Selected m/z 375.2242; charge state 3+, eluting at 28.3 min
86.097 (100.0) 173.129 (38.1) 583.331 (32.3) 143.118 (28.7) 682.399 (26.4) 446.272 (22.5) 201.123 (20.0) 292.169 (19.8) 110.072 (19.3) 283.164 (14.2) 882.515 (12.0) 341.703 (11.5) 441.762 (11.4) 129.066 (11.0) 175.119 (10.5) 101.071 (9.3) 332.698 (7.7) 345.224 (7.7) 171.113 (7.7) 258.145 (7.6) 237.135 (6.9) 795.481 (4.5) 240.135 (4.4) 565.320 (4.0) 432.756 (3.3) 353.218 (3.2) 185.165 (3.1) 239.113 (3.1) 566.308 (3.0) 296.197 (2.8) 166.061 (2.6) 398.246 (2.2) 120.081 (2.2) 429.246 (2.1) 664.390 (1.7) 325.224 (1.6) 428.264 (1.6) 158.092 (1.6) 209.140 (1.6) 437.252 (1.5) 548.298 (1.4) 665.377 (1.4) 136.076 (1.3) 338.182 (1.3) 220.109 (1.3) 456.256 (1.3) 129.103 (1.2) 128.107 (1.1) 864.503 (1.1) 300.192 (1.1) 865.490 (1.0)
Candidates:
- AGISIVHTGIR: 99%
PTMs: none
Monoisotopic mass: 1122.6509 Da
Mass error: -0.2 ppm
Backbone bonds with an ion: 8 of 10
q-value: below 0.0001
From protein: V-ATPase proteolipid subunit C-like domain-containing protein (PTTT1_LOCUS41863, A0A8J9SEC3)
Position in protein: 6-16
Residues the ladder does not order: A1-G2, G9-I10
Fragment assignments:
ion	m/z
immonium L/I	86.097
a2	101.071
immonium H	110.072
b2	129.066
int(GI-CO)	143.118
y1-NH3	158.092
int(GI)	171.113
int(IS-CO)	173.129
y1	175.119
int(IS)	201.123
int(VH-CO)	209.140
int(VH)	237.135
int(HT)	239.113
int(GIS-H2O)	240.135
int(GIS)	258.145
y5-H2O++	283.164
y5++	292.169
int(SIV)	300.192
y6-H2O++	332.698
int(VHT)	338.182
y6++	341.703
y3	345.224
y7++	398.246
y4-H2O	428.264
y4-NH3	429.246
y8-H2O++	432.756
int(SIVH)	437.252
y8++	441.762
y4	446.272
y5-H2O	565.320
y5-NH3	566.308
y5	583.331
y6-H2O	664.390
y6-NH3	665.377
y6	682.399
y7	795.481
y8-H2O	864.503
y8-NH3	865.490
y8	882.515

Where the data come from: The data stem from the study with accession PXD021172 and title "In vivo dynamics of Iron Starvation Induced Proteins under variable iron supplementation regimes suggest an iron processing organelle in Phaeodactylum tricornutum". Species of origin: Phaeodactylum tricornutum. Sample details: material: cells. Protease: trypsin. Acquired on Q Exactive Plus.